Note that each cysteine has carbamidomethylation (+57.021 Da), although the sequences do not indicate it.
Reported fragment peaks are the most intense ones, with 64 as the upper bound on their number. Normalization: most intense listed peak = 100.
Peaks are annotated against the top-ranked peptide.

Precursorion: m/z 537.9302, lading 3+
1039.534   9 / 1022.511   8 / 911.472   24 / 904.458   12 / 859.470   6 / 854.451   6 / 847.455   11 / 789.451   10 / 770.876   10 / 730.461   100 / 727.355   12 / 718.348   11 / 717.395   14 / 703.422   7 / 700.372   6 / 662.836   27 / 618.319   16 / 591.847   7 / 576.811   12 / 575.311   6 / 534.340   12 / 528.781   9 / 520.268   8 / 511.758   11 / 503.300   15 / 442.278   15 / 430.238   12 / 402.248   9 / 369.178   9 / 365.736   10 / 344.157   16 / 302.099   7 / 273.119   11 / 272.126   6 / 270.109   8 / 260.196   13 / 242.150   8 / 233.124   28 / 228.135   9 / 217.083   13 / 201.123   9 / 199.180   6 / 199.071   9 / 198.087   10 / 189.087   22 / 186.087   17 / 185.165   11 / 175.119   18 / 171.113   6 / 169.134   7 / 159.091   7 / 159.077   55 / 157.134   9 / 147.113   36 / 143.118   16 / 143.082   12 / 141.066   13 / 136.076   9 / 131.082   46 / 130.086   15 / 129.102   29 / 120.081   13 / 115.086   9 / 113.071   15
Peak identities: 147.113 (y1 +K) | 260.196 (y2 +I) | 503.300 (y4 +GW) | 618.319 (y5 +D) | 717.395 (y6 +V) | 854.451 (y7 +H) | 911.472 (y8 +G) | 1039.534 (y9 +Q) | 520.268 (y9++) | 576.811 (y10++ +I) | 662.836 (y12++ +GD) | 727.355 (y13++ +E) | 770.876 (y14++ +S) | 159.077 (b2 +AS) | 129.102 (y1-H2O) | 130.086 (y1-NH3) | 700.372 (y6-NH3) | 1022.511 (y9-NH3) | 511.758 (y9-NH3++) | 718.348 (y13-H2O++) | 141.066 (b2-H2O) | 270.109 (b3-H2O) | 131.082 (a2) | 186.087 (int(QG)) | 189.087 (int(SE-CO)) | 199.071 (int(SE-H2O)) | 217.083 (int(SE)) | 242.150 (int(IQ)) | 272.126 (int(VDG)) | 302.099 (int(EGD)) | 159.091 (immonium W)
Shortlist:
#1 ASEGDIQGHVDGWIK	0.99
Modifications: none; Chemical formula: C70H106N20O24; Calculated mass: 1610.7689 Da; Precursor error: -0.1 ppm; Explained intensity: 52%; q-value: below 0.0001; Protein match: Glycine betaine/proline betaine-binding periplasmic protein (proX, P0AFM3); Protein positions: 298-312; Order taken from the database: G4-D5, G12-W13

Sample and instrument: The sample was prepared from Escherichia coli. Recorded for this sample: strain: K-12; material: cell pellet; medium: M9 minimal medium with glucose. Proteins were cut into peptides with trypsin. MS/MS on Q Exactive Plus, fragmentation by HCD.